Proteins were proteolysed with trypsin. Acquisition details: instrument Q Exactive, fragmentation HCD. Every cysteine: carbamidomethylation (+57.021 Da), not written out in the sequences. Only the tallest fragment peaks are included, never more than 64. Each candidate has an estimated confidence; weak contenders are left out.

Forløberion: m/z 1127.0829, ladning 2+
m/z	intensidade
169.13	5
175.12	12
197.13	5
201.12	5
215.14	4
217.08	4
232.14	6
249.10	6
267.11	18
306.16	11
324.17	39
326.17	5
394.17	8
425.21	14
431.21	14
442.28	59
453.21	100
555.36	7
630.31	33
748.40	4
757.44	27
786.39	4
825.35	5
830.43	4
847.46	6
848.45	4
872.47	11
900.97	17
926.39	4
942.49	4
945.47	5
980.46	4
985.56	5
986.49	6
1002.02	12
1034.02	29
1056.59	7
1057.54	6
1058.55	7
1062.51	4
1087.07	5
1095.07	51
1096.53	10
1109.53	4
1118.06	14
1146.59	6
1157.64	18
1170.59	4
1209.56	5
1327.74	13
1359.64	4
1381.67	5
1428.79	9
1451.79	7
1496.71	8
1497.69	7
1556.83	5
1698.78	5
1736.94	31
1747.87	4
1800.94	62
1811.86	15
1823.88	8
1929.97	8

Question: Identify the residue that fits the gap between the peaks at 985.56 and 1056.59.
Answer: It works out to 71.03, which fits alanine (A) (residue mass 71.04).

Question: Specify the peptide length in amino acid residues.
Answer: Number of residues: 21.

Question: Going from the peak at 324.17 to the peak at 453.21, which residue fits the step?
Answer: Peak-to-peak difference 129.04; matches glutamate (E), residue mass 129.04.

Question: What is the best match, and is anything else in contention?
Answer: SVHEPM(+15.99)QTGITAIDAMIPIGR [high, 90%]

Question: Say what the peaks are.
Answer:
175.12: y1
197.13: int(IT-H2O)
215.14: int(IT)
232.14: y2
249.10: int(HE-H2O)
267.11: int(HE)
306.16: b3-H2O
324.17: b3
442.28: y4
453.21: b4
555.36: y5
757.44: y7
825.35: b7
872.47: y8
900.97: y17²⁺
926.39: b8
985.56: y9
1002.02: y19-CH4SO²⁺
1034.02: y19²⁺
1056.59: y10
1095.07: precursor-CH4SO²⁺
1118.06: precursor-H2O²⁺
1157.64: y11
1327.74: y13
1381.67: b13
1428.79: y14
1496.71: b14
1698.78: b16
1736.94: y17-CH4SO
1747.87: b17-CH4SO
1800.94: y17
1811.86: b17
1929.97: y18